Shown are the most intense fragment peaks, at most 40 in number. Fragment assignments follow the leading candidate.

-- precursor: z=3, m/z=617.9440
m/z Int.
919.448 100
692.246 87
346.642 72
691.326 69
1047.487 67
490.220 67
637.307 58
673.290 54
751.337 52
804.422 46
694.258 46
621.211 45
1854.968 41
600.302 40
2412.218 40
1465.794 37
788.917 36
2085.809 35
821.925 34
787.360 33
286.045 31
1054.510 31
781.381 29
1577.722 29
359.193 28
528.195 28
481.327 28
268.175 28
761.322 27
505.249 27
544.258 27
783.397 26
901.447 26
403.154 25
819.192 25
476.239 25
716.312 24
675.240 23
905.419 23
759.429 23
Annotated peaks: 505.249 [y3]; 621.211 [b5]; 675.240 [b6-NH3]; 691.326 [y4]; 692.246 [b6]; 804.422 [y5]; 901.447 [y6-H2O]; 919.448 [y6]; 1047.487 [y7]
Proposed peptide: M(+15.99)TDQEAIQDLWQW(+15.99)R
Conf.: 70%
Precursor neutral mass: 1850.810 Da

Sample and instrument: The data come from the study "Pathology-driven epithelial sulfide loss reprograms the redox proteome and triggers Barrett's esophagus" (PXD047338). organism=Homo sapiens. Sample conditions: material: esophageal biopsy. Peptides were generated by digestion with trypsin. Spectra from timsTOF Pro 2.